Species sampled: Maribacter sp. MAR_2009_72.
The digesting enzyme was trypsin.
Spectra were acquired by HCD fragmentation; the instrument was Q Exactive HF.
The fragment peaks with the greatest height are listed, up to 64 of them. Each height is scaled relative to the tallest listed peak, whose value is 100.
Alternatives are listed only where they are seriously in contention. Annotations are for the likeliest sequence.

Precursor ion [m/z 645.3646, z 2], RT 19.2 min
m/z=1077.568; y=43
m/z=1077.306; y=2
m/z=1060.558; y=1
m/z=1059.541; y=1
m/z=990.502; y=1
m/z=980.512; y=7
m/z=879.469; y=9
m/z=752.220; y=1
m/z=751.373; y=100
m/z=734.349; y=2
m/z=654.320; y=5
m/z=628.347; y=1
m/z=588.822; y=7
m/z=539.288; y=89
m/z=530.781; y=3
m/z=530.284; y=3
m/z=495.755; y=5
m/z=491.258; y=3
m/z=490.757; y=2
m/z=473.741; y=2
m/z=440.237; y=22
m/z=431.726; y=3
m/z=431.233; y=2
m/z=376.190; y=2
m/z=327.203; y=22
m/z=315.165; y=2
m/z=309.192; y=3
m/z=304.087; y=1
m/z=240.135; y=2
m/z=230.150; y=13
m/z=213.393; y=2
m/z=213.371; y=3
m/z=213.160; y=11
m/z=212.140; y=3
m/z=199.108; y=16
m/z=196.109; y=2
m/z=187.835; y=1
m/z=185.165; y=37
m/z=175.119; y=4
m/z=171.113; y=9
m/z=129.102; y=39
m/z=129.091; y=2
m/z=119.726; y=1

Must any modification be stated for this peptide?
No modifications to list.

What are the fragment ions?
[(171.113, "int(PT-CO)"), (175.119, "y1"), (185.165, "a2"), (199.108, "int(PT)"), (212.140, "int(TK-H2O)"), (213.160, "b2"), (230.150, "int(TK)"), (309.192, "int(PTK-H2O)"), (327.203, "int(PTK)"), (376.190, "y6^2"), (431.233, "y7-H2O^2"), (431.726, "y7-NH3^2"), (440.237, "y7^2"), (490.757, "y8^2"), (491.258, "y4"), (530.284, "y9-H2O^2"), (530.781, "y9-H2O^2 13C"), (539.288, "y9^2"), (588.822, "y10^2"), (654.320, "y5"), (734.349, "y6-NH3"), (751.373, "y6"), (879.469, "y7"), (980.512, "y8"), (1077.568, "y9")]

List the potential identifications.
IVPTKPYSTQR (confident)

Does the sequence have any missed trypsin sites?
No, none.